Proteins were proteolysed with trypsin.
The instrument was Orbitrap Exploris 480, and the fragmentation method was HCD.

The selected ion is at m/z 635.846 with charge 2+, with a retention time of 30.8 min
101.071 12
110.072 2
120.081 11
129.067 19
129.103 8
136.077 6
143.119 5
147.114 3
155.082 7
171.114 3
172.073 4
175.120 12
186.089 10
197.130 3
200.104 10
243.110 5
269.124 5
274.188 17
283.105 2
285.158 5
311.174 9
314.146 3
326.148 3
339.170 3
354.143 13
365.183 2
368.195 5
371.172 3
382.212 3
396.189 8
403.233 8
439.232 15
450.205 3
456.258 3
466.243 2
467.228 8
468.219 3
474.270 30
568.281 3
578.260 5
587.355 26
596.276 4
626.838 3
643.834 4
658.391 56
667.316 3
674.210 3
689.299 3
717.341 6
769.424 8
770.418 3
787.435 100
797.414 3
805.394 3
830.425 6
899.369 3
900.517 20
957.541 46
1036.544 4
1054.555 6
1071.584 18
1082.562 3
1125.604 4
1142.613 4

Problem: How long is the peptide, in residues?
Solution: The peptide is 13 residues long.

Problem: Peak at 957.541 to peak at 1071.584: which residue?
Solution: The gap amounts to 114.043; the matching residue is asparagine (N) at residue mass 114.043.

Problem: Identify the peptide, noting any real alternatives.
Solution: GAANGLEALAEVR
Chance of being right: 99%
Other contenders: nothing close

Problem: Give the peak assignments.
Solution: 175.120 (y1); 274.188 (y2); 403.233 (y3); 474.270 (y4); 587.355 (y5); 658.391 (y6); 787.435 (y7); 900.517 (y8); 957.541 (y9); 1071.584 (y10); 1142.613 (y11); 129.067 (b2); 200.104 (b3); 314.146 (b4); 371.172 (b5); 797.414 (b9); 456.258 (y4-H2O); 769.424 (y7-H2O); 1054.555 (y10-NH3); 1125.604 (y11-NH3); 354.143 (b5-NH3); 466.243 (b6-H2O); 467.228 (b6-NH3); 596.276 (b7-NH3); 101.071 (a2); 626.838 (prec-H2O(2+)); 143.119 (internal-GL-CO); 171.114 (internal-GL); 172.073 (internal-NG); 186.089 (internal-AN); 243.110 (internal-ANG); 285.158 (internal-NGL)

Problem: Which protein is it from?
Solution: endopeptidase La (C3Y92_15605, A0A4P6HMW2, Solidesulfovibrio carbinolicus), residues 146 to 158.

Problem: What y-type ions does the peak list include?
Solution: y1, y2, y3, y4, y5, y6, y7, y8, y9, y10 and y11.